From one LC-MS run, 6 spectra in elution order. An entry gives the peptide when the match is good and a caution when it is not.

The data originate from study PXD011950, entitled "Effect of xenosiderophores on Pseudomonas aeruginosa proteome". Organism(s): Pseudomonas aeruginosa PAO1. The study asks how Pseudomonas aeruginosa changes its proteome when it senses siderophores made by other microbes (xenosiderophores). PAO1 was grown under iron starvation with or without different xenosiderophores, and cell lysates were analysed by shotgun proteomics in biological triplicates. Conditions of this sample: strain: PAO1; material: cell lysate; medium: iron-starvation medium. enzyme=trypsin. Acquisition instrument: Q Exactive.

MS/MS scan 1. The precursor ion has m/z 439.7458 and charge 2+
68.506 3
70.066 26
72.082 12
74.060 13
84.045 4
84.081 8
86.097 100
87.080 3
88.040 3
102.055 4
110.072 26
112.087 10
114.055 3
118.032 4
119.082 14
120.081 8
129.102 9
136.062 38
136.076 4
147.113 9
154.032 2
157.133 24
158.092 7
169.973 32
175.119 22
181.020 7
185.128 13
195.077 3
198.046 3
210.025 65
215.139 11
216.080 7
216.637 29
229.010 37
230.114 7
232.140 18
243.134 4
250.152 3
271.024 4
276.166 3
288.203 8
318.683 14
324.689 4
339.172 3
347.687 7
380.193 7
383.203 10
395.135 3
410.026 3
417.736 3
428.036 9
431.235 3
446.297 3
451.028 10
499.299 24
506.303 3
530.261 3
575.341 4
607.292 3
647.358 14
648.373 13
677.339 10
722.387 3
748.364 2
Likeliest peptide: none found
Observed mass: 877.477 Da

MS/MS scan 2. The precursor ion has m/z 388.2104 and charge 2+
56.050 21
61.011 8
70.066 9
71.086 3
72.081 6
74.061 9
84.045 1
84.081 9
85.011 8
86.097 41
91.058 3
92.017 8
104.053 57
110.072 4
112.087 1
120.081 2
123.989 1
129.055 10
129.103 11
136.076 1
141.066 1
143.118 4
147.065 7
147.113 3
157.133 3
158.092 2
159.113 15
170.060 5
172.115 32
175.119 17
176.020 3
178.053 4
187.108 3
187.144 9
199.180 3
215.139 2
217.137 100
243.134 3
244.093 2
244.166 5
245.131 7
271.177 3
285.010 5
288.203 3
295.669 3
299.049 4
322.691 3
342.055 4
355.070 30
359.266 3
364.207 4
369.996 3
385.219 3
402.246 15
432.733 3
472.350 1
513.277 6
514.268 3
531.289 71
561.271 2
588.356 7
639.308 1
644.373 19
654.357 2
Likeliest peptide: unassigned
Observed mass: 774.406 Da

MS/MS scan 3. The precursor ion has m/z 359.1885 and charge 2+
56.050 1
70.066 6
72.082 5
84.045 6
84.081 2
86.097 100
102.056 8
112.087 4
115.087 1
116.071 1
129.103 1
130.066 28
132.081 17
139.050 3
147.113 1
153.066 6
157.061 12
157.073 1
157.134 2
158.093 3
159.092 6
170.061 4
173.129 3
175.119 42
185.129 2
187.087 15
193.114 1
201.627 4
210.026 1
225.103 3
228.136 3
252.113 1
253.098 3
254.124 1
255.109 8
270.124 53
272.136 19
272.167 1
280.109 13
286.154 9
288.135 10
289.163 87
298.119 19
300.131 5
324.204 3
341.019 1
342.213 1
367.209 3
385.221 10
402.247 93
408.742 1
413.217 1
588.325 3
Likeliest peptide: not identified
Observed mass: 716.362 Da

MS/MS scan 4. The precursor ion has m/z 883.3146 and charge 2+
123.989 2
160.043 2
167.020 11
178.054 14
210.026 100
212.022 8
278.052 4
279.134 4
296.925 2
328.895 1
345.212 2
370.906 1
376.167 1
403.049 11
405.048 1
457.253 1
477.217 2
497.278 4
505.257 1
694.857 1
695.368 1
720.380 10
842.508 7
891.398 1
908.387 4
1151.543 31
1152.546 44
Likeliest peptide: no confident match
Observed mass: 1764.615 Da

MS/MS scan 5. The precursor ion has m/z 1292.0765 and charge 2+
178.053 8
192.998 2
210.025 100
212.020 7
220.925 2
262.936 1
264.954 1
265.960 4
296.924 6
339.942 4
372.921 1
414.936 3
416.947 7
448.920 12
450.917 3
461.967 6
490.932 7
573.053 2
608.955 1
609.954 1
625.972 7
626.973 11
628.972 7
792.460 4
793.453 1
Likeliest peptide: none found
Observed mass: 2582.138 Da

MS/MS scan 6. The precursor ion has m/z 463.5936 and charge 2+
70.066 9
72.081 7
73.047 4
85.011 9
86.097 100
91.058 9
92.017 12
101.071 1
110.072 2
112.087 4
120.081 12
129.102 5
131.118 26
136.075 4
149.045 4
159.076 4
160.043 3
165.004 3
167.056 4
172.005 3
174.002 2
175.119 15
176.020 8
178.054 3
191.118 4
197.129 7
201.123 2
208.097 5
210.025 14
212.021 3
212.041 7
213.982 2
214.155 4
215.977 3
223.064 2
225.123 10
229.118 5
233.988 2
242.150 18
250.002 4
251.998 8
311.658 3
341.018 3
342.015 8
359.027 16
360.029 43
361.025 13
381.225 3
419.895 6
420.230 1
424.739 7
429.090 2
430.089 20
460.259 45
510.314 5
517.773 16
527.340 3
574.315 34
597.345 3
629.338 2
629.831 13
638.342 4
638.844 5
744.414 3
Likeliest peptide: none found
Observed mass: 925.173 Da